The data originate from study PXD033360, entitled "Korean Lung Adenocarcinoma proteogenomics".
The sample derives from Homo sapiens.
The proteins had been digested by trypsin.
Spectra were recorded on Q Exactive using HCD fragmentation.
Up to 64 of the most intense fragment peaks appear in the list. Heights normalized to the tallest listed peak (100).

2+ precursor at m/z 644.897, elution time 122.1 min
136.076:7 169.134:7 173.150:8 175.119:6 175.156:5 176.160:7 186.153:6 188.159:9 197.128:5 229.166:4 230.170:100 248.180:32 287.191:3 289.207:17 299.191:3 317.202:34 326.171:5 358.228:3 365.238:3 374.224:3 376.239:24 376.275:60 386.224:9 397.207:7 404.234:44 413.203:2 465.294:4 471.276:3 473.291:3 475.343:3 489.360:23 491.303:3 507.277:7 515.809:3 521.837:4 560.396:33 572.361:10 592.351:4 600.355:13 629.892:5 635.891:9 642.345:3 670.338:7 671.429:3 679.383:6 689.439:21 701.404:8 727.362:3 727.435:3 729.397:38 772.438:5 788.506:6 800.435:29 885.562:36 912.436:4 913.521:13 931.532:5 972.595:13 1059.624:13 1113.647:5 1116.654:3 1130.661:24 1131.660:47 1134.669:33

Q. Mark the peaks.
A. PV-CO internal (169.134); PV internal (197.128); intact tag (230.170); a(1) (289.207); b(1) (317.202); PVE internal (326.171); a(2) (376.239); y(1) (376.275); b(2)-H2O (386.224); PVEA internal (397.207); b(2) (404.234); SPVE internal (413.203); a(3) (473.291); y(2) (489.360); y(3) (560.396); a(4) (572.361); b(4) (600.355); parent-H2O 2+ (635.891); y(4)-H2O (671.429); y(4) (689.439); a(5) (701.404); b(5) (729.397); a(6) (772.438); y(5) (788.506); b(6) (800.435); y(6) (885.562); b(7) (913.521); y(7) (972.595)

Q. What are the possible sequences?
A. (+229.16)-SSPVEALK(+229.16) - 99%